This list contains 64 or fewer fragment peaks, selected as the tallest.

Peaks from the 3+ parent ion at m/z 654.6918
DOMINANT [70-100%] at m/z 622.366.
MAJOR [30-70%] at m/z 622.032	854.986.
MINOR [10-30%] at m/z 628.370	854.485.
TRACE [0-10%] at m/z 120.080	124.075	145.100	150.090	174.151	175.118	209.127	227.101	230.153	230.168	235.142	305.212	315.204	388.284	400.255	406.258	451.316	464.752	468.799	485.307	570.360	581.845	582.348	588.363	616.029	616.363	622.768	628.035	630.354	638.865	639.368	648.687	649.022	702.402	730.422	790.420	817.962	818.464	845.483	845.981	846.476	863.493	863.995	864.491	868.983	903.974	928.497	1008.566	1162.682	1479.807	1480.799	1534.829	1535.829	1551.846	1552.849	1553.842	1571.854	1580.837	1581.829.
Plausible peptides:
- (tmtpro)-TIS(ph)NPEVVMK(tmtpro)R (98%)
Modified residues: a TMTpro tag on the N-terminus, phosphorylation on S3 and a TMTpro tag on K10 | Molecular formula: C70[13C]14H147N18[15N]4O26PS | Monoisotopic mass: 1961.0666 Da | Mass error: -6.6 ppm | Backbone bonds with an ion: 5 of 10 | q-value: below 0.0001 | Observed mass: 1961.054 Da | Stretches of unproven order: I2-S3, P5-E6, V7-K10
Annotated peaks: y1 175.12 | y5++ 468.80 | y7 1162.68 | y7++ 581.85 | y8++ 638.87 | b1 406.26 | y8-NH3++ 630.35 | b3-H3PO4 588.36 | b4-H3PO4 702.40 | b6-H3PO4 928.50 | b10-H3PO4++ 845.48 | p-H3PO4+++ 622.03 | p-H2O+++ 648.69 | intact tag 305.21 | y7++ isotope 582.35 | p-H3PO4+++ isotope 622.37 | y8++ isotope 639.37 | p-H2O+++ isotope 649.02

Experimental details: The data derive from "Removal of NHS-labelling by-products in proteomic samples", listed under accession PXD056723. The study covers Homo sapiens and Bos taurus. Digestion: trypsin. The instrument in this experiment was Orbitrap Ascend; ions were fragmented by HCD.